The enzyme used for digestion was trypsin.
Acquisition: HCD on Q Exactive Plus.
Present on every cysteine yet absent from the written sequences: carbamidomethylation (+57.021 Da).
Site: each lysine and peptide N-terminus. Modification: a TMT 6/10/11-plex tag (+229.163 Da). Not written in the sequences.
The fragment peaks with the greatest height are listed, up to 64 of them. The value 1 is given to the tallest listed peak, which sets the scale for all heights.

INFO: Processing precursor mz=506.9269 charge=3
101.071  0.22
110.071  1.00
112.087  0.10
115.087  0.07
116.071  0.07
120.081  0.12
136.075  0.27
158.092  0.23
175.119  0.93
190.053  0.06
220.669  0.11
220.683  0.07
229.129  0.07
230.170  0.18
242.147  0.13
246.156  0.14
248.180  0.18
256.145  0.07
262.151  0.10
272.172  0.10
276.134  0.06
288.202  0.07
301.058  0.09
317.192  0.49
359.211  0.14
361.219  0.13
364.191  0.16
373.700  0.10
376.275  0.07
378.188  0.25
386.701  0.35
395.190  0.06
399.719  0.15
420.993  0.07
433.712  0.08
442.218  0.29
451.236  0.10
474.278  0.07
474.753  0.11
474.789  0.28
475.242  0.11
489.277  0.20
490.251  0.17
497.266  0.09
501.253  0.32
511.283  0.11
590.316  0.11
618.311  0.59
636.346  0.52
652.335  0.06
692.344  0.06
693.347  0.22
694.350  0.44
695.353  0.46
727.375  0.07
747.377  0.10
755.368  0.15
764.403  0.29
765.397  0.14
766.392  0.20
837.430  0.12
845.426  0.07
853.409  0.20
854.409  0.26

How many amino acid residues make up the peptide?
It contains 10 residues.

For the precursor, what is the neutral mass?
Applying (m/z − 1.00728) × 3 yields 1517.759 Da.

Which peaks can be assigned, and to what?
| m/z | ion |
|---|---|
| 175.119 | y1 |
| 262.151 | y2 |
| 361.219 | y3 |
| 489.277 | y4 |
| 636.346 | y5 |
| 764.403 | y6 |
| 451.236 | y7^2 |
| 359.211 | b1 |
| 490.251 | b2 |
| 618.311 | b3 |
| 755.368 | b4 |
| 378.188 | b4^2 |
| 442.218 | b5^2 |
| 158.092 | y1-NH3 |
| 747.377 | y6-NH3 |
| 373.700 | y6-H2O^2 |
| 590.316 | a3 |
| 727.375 | a4 |
| 501.253 | parent-NH3^3 |
| 276.134 | int(QF) |
| 101.071 | imm(Q) |
| 110.071 | imm(H) |
| 112.087 | imm(R-NH3) |
| 120.081 | imm(F) |
| 230.170 | tag ion |

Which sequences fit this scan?
  EMQHQFQVSR (confidence 0.99)

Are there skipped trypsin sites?
No site was missed.

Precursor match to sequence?
Theoretical m/z 506.9277; mass error -1.5 ppm.

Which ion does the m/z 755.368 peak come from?
The peak at m/z 755.368 is the ion b4, which here means the first 4 residues (EMQH), charge 1+.